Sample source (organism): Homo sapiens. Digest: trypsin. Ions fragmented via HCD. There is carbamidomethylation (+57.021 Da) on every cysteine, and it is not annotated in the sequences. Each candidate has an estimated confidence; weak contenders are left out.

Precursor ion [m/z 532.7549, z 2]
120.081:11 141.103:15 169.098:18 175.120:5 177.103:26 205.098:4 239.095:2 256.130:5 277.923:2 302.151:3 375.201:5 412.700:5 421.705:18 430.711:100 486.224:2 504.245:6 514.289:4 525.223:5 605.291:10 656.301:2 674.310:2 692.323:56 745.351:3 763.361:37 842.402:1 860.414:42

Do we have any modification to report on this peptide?
The answer is no.

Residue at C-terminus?
Arginine, R.

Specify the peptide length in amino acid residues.
10 residues.

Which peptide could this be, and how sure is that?
GFPASTEAER [almost certain, 99%]

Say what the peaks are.
m/z 430.711: y8^2
m/z 692.323: y6
m/z 860.414: y8
m/z 763.361: y7
m/z 177.103: a2
m/z 421.705: y8-H2O^2
m/z 169.098: internal PA
m/z 141.103: internal PA-CO
m/z 120.081: imm F
m/z 605.291: y5
m/z 504.245: y4
m/z 375.201: y3
m/z 175.120: y1
m/z 256.130: internal PAS
m/z 205.098: b2
m/z 745.351: y7-H2O
m/z 302.151: b3
m/z 486.224: internal PASTE
m/z 674.310: y6-H2O
m/z 842.402: y8-H2O

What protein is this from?
YEATS domain-containing protein 2 (YEATS2, Q9ULM3), residues 384 to 393.

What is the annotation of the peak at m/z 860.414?
The ion y8 gives the peak at m/z 860.414; it corresponds to the last 8 residues (PASTEAER), charge 1+.

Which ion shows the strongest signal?
m/z 430.711 is labelled y8^2, which refers to the last 8 residues (PASTEAER), charge 2+.